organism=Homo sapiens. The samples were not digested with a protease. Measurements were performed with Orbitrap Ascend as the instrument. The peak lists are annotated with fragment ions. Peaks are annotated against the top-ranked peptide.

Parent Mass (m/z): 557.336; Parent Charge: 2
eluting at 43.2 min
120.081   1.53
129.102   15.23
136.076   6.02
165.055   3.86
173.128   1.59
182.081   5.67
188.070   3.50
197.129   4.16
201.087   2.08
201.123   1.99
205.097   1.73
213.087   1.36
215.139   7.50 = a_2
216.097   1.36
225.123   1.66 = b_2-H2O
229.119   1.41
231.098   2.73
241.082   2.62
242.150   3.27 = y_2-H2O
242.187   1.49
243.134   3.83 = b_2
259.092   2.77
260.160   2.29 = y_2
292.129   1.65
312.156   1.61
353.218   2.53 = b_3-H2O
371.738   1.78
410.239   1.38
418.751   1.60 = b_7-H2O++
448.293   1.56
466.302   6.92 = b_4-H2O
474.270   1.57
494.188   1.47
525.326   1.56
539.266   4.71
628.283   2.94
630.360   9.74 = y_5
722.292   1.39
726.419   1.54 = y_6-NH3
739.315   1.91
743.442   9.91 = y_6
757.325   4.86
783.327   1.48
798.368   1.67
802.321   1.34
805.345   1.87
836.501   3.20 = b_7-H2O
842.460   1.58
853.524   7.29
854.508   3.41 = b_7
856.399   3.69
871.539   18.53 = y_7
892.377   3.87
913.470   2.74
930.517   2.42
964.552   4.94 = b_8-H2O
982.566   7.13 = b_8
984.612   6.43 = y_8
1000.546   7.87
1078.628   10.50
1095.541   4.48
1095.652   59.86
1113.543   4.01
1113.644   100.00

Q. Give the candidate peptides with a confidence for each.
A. ELKIKNQQL
Est. probability: 99%
Alternative assignments: none

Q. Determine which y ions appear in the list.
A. y2, y5, y6, y7 and y8.

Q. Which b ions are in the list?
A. b2, b7 and b8.

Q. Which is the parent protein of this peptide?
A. Ninein (NIN, Q8N4C6), residues 1581 to 1589.

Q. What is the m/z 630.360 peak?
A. That peak, m/z 630.360, is y_5: the last 5 residues (KNQQL), charge 1+.